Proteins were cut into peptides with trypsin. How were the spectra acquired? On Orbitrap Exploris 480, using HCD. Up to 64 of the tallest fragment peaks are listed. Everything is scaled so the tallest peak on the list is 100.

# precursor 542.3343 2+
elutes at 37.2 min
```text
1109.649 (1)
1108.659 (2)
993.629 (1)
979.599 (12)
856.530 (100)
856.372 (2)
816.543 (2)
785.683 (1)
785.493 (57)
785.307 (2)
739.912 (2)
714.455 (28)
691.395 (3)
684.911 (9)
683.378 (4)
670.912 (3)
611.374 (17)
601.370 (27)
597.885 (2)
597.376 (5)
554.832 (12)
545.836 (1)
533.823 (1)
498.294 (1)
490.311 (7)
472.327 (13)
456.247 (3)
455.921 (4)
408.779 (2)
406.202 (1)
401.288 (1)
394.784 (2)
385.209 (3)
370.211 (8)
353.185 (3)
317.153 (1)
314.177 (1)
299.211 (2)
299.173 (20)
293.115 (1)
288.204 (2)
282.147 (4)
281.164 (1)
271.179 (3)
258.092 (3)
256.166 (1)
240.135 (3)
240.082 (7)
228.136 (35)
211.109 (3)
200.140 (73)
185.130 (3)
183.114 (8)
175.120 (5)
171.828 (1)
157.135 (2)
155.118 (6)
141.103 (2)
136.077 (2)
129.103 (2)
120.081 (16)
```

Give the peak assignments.
856.530 -> y8 | 200.140 -> a2 | 785.493 -> y7 | 228.136 -> b2 | 714.455 -> y6 | 601.370 -> y5 | 299.173 -> b3 | 472.327 -> y4 | 370.211 -> b4 | 175.120 -> y1 | 282.147 -> b3-NH3 | 683.378 -> b7 | 211.109 -> b2-NH3 | 271.179 -> a3 | 353.185 -> b4-NH3 | 185.130 -> int LA | 385.209 -> int AAIE | 157.135 -> int LA-CO | 288.204 -> y2 | 281.164 -> b3-H2O | 401.288 -> y3 | 256.166 -> int LAA | 533.823 -> precursor-NH3++

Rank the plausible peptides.
* NLAAIEAIIR: 99%

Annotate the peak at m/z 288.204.
Ion y2 is the peak at m/z 288.204: the last 2 residues (IR), charge 1+.

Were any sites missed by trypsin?
No, none.

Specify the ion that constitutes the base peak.
The ion y8 accounts for m/z 856.530: the last 8 residues (AAIEAIIR), charge 1+.